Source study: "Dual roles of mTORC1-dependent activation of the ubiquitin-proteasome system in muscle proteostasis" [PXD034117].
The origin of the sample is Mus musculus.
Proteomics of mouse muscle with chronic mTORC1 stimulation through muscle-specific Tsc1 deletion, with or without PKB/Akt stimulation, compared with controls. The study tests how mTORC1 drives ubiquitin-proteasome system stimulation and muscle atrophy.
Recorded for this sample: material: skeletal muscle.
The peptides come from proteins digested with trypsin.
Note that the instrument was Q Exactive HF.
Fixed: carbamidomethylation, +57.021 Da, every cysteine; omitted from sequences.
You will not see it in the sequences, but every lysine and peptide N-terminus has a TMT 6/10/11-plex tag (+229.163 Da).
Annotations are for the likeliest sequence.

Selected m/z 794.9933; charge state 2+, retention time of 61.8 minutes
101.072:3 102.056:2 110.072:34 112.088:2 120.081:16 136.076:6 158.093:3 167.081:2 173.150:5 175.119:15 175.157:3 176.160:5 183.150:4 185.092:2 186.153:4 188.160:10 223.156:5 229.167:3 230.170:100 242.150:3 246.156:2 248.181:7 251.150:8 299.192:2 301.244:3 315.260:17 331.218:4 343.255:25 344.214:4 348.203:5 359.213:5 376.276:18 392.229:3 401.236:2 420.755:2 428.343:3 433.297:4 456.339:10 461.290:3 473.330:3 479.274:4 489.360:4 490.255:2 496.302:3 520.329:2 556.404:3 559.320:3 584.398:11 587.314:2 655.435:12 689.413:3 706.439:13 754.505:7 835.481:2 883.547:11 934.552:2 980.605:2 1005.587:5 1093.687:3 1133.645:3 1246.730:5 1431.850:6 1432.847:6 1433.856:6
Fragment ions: y1+ (175.12) | y2+ (246.16) | y4+ (496.30) | y6+ (706.44) | y7+ (835.48) | y8+ (934.55) | y9+ (1005.59) | y10+ (1133.65) | y11+ (1246.73) | b1+ (343.26) | b2+ (456.34) | b3+ (584.40) | b4+ (655.44) | b5+ (754.51) | b6+ (883.55) | b7+ (980.61) | b8+ (1093.69) | y1-NH3+ (158.09) | y4-NH3+ (479.27) | y6-NH3+ (689.41) | a1+ (315.26) | a2+ (428.34) | a3+ (556.40) | int IH-CO (223.16) | int LQ (242.15) | int IH (251.15) | int PIH (348.20) | int PIHL (461.29) | imm Q (101.07) | imm E (102.06) | imm H (110.07) | imm R-NH3 (112.09) | cleaved tag (230.17)
Likeliest peptide: LLQAVEPIHLAR (prob. 0.99)
Theoretical neutral mass: 1587.9664 Da
Precursor mass error: +3.6 ppm
Bond coverage: 10 of 11
Protein match: 26S proteasome non-ATPase regulatory subunit 5 (Psmd5, Q8BJY1)
Location: 71-82
Protein's organism: Mus musculus
Observed mass: 1587.972 Da
Order taken from the database: H9-L10